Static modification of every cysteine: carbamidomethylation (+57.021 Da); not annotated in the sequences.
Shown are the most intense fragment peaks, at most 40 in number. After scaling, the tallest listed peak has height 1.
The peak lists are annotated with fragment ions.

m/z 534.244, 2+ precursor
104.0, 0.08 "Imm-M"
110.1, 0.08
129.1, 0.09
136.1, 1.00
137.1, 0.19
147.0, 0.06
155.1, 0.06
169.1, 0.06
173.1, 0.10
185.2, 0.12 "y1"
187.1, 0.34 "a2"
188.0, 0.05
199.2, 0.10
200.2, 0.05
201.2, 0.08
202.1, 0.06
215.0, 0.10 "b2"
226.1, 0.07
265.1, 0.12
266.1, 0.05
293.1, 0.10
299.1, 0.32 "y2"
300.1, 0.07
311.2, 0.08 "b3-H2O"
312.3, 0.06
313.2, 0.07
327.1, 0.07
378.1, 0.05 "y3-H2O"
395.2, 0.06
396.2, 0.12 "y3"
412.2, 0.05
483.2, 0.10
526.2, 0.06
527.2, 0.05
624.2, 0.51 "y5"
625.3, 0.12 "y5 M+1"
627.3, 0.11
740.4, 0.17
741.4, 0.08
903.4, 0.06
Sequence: DVNDPMPNR[Label:13C(6)15N(4)]
Certainty: firm, 99%
Modified residues: a heavy SILAC label on R9
Formula: C36[13C]6H68N10[15N]4O16S
From protein: N-acetylgalactosaminyltransferase 7 (GALNT7, Q86SF2)
Residues the ladder does not order: D1-V2, N3-D4, P5-M6

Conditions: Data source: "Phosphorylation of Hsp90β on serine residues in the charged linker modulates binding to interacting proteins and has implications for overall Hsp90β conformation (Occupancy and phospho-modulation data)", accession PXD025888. Sample species: Homo sapiens. Data were collected on Orbitrap Fusion. Fragment m/z values are accurate only to about 0.5.